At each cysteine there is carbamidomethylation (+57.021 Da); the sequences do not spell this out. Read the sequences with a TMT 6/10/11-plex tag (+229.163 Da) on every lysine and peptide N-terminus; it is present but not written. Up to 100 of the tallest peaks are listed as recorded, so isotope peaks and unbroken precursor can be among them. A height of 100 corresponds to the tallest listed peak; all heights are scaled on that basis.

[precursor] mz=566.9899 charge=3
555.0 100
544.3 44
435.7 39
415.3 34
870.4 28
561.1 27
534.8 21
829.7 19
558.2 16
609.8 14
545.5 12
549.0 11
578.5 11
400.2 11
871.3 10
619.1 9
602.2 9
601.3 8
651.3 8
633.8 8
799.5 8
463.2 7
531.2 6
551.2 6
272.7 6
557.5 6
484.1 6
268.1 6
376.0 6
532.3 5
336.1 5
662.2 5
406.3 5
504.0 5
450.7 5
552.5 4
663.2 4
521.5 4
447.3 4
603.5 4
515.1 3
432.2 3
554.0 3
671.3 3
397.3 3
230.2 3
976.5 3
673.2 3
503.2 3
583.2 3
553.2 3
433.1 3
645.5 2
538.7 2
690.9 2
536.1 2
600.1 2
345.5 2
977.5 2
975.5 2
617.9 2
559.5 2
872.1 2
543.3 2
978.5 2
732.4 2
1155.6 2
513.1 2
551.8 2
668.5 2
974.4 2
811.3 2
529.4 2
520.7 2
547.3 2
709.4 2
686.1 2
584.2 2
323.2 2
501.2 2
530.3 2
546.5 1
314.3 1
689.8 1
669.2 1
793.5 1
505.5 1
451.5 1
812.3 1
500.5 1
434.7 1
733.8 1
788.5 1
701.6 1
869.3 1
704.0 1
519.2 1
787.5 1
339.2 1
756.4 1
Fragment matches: y3 = 544.3, b7^2 = 435.7, y6^2 = 415.3, b7 = 870.4, p-H2O^3 = 561.1, y6 = 829.7, y3+i = 545.5, b10^2 = 578.5, b6^2 = 400.2, b7+i = 871.3, b6 = 799.5, y7^2 = 450.7, y2 = 447.3, b5 = 671.3, y4 = 645.5
Assignment: NGQAAQAPSTPAK (confident)
PTMs: only the fixed ones
Chemical formula: C67[13C]8H125N19[15N]2O23
Precursor neutral mass: 1697.948 Da
Stretches of unproven order: N1-A5, P8-S9, A12-K13

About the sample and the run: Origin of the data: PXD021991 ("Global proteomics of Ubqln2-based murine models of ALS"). Species in the dataset: Homo sapiens and Mus musculus. The proteins were cleaved with trypsin. Acquired with CID fragmentation. Low-resolution MS/MS; allow 0.5 m/z on fragment masses.